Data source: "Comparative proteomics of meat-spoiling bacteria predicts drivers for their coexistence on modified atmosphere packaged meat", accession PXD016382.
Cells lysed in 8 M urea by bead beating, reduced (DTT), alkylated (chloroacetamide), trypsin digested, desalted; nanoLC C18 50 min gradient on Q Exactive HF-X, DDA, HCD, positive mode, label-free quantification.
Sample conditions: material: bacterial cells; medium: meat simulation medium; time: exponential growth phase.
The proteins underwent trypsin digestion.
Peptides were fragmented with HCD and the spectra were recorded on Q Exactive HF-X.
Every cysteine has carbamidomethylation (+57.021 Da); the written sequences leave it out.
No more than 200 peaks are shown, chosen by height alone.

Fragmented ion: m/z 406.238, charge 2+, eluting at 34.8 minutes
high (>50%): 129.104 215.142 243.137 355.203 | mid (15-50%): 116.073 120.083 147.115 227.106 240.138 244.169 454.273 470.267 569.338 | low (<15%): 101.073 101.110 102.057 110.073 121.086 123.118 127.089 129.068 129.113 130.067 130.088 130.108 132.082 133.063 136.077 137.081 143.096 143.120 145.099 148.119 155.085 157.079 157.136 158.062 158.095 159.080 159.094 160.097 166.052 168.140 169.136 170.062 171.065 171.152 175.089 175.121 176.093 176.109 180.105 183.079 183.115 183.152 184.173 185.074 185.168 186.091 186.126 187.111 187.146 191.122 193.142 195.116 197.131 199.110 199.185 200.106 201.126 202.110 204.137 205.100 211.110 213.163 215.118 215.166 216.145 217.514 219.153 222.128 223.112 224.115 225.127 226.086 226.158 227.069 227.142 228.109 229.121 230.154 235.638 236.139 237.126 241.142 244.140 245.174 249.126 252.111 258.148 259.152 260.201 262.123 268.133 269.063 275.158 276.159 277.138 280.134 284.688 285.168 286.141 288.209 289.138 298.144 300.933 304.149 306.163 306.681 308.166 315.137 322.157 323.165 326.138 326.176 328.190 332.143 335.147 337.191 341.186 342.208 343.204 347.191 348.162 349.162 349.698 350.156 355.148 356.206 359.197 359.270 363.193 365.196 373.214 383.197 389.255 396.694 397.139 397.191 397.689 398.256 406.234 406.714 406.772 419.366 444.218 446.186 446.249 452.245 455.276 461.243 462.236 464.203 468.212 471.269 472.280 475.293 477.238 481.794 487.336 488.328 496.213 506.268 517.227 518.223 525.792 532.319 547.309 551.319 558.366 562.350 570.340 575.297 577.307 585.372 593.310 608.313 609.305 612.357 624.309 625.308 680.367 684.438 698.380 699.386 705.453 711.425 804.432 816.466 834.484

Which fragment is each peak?
116.07 (y1+ +P), 244.17 (y2+ +K), 373.21 (y3+ +E), 470.27 (y4+ +P), 235.64 (y4++), 569.34 (y5+ +V), 698.38 (y6+ +E), 349.70 (y6++), 243.14 (b2+ +IE), 342.21 (b3+ +V), 226.16 (y2-H2O+), 227.14 (y2-NH3+), 355.20 (y3-H2O+), 551.32 (y5-H2O+), 680.37 (y6-H2O+), 341.19 (y6-NH3++), 225.13 (b2-H2O+), 215.14 (a2+), 169.14 (int VP-CO), 197.13 (int VP), 199.11 (int PE-CO), 201.13 (int EV-CO), 211.11 (int EV-H2O), 227.11 (int PE), 229.12 (int EV), 230.15 (int EK-CO), 240.14 (int EK-H2O), 258.15 (int EK), 308.17 (int EVP-H2O), 326.18 (int EVP), 454.27 (int VPEK), 101.11 (Imm-K), 102.06 (Imm-E), 216.15 (a2+ isotope), 228.11 (int PE isotope), 236.14 (y4++ isotope), 241.14 (int EK-H2O isotope), 244.14 (b2+ isotope), 245.17 (y2+ isotope), 259.15 (int EK isotope), 356.21 (y3-H2O+ isotope), 455.28 (int VPEK isotope), 471.27 (y4+ isotope), 570.34 (y5+ isotope), 699.39 (y6+ isotope)

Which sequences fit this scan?
IEVPEKP - 99%

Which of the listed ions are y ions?
y1, y2, y3, y4, y5 and y6.

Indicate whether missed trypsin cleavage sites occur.
No.